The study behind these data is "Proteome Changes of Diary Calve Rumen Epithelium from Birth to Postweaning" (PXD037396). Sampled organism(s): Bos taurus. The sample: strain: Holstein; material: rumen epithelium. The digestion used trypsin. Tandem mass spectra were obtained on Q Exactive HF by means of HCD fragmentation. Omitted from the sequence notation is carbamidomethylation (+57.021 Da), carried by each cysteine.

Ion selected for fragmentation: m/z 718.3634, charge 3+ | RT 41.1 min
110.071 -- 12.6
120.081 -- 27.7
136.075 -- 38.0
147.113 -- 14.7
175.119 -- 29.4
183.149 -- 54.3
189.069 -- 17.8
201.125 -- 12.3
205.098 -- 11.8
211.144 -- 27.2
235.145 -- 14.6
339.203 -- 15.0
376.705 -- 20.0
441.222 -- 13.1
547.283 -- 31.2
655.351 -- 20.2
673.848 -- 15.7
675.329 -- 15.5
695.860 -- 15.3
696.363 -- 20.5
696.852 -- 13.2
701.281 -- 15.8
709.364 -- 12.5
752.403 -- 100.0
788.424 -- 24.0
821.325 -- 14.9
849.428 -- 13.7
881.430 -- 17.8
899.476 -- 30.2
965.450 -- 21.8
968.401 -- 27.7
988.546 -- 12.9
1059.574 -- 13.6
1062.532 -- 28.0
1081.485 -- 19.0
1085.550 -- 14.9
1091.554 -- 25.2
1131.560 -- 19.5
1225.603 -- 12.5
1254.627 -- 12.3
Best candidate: NKDHPAFAPLYFPTELHR 90%
Modifications: none
Chemical formula: C101H145N27O26
Error: -7.9 ppm
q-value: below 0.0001
Order not shown by the fragments: N1-A8, P9-L10, T14-H17
Explained peaks:
* 110.071 = imm. H
* 120.081 = imm. F
* 136.075 = imm. Y
* 175.119 = y(1)
* 183.149 = int(PL-CO)
* 211.144 = int(PL)
* 376.705 = y(6)++
* 441.222 = b(8)++
* 655.351 = y(5)
* 752.403 = y(6)
* 881.430 = b(8)
* 899.476 = y(7)
* 1062.532 = y(8)
* 1091.554 = b(10)
* 1254.627 = b(11)